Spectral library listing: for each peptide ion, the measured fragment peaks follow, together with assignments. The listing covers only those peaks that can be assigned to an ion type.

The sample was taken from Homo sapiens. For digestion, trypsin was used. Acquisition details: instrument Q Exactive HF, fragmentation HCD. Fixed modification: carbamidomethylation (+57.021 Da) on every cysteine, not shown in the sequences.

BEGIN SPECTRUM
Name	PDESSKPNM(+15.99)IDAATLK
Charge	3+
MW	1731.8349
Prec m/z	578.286
[129.102 100] = y1-H2O
[130.086 22] = y1-NH3
[147.113 41] = y1
[185.092 31] = a2
[213.087 37] = b2
[260.199 14] = y2
[342.127 9] = b3
[361.246 7] = y3
[503.318 8] = y5
[545.289 7] = y10++
[556.949 9] = prec-CH4SO+++
[615.773 7] = b11++
[618.346 9] = y6
[696.359 18] = y13++
[786.398 19] = y15-CH4SO++
[818.405 19] = y15++
[1025.562 21] = y10-CH4SO
[1089.558 11] = y10
END SPECTRUM
Estimated confidence: high, 85%
Other candidates: PDESSKP(+15.99)NMIDAATLK - very low, 15%

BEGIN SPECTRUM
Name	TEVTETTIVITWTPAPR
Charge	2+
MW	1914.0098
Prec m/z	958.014
[159.092 16] = imm. W
[175.119 13] = y1
[201.124 13] = VT internal
[203.103 9] = a2
[213.087 14] = b2-H2O
[231.097 51] = b2
[413.203 8] = b4-H2O
[440.262 27] = y4
[502.264 11] = ITWT internal
[541.310 28] = y5
[727.388 15] = y6
[828.424 47] = y7
[941.513 46] = y8
[1040.590 100] = y9
[1153.669 44] = y10
[1254.723 29] = y11
[1355.751 33] = y12
[1585.863 11] = y14
END SPECTRUM
Estimated confidence: very high, 99%